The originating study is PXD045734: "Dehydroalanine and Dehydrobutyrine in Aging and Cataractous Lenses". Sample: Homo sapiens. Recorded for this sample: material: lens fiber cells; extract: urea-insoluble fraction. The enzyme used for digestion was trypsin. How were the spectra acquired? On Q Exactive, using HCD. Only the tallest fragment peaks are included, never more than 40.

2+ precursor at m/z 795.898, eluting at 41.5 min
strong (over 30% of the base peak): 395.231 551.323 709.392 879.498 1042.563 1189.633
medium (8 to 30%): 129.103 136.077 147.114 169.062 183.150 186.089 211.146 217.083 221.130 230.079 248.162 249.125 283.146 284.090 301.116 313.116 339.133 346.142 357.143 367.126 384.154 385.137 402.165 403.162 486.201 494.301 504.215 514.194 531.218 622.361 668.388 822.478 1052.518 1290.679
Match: ANN(deam)TFYGLSAGVFTK [probable] / AN(deam)NTFYGLSAGVFTK [outside chance]
Explained intensity: 80%
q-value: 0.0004
Protein: Aldehyde dehydrogenase 1A1 (ALDH1A1, P00352)
Neutral mass: 1589.781 Da
Annotation for the first candidate: 129.103 y1-H2O, 136.077 imm. Y, 147.114 y1, 169.062 b2-NH3, 186.089 b2, 217.083 int(N(deam)T), 221.130 int(TF-CO), 230.079 int(NN(deam)), 248.162 y2, 249.125 int(TF), 284.090 b3-NH3, 301.116 b3, 384.154 b4-H2O, 385.137 b4-NH3, 395.231 y3, 402.165 b4, 494.301 y4, 531.218 b5-H2O, 551.323 y5, 622.361 y6, 709.392 y7, 822.478 y8, 879.498 y9, 1042.563 y10, 1189.633 y11, 1290.679 y12